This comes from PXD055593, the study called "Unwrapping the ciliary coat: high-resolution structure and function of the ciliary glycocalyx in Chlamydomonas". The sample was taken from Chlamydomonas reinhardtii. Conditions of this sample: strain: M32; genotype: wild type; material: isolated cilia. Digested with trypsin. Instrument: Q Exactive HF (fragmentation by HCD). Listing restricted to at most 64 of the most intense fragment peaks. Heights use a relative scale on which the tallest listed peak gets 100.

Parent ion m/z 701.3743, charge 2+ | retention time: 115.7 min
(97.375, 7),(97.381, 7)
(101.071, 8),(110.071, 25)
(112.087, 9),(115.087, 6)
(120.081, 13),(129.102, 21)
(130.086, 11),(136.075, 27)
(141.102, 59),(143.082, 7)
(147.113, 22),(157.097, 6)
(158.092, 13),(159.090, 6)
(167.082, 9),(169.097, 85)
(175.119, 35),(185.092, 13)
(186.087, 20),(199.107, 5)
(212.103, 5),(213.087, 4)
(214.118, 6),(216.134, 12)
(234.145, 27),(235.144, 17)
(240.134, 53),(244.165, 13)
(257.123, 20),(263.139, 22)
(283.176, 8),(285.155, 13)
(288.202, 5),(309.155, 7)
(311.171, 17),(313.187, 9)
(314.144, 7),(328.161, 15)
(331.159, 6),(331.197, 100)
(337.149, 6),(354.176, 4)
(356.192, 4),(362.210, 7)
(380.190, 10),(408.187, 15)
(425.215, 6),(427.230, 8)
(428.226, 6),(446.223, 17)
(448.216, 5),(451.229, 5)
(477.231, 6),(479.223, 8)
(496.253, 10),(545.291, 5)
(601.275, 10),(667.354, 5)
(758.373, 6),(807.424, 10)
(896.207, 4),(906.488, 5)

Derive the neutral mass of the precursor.
1400.734 Da, which is the difference m/z − 1.00728 multiplied by 2.

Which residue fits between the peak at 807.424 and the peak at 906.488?
For a gap of 99.064, the match is valine (V), with residue mass 99.068.

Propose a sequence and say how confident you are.
  PAAANAVYVVDPSK | 99%

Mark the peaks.
147.11 y1
234.15 y2
331.20 y3
446.22 y4
545.29 y5
807.42 y7
906.49 y8
169.10 b2
240.13 b3
311.17 b4
425.22 b5
496.25 b6
129.10 y1-H2O
130.09 y1-NH3
216.13 y2-H2O
313.19 y3-H2O
408.19 b5-NH3
479.22 b6-NH3
141.10 a2
283.18 a4
115.09 internal AA-CO
143.08 internal AA
157.10 internal PS-CO
158.09 internal AN-CO
167.08 internal PS-H2O
185.09 internal PS
186.09 internal AN
213.09 internal DP
214.12 internal AAA
235.14 internal VY-CO
257.12 internal AAN
263.14 internal VY
285.16 internal NAV
328.16 internal AAAN
356.19 internal ANAV
448.22 internal NAVY
477.23 internal YVVD
136.08 imm. Y

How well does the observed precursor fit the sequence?
Taking 701.3723 as the calculated m/z, the error equals +2.9 ppm.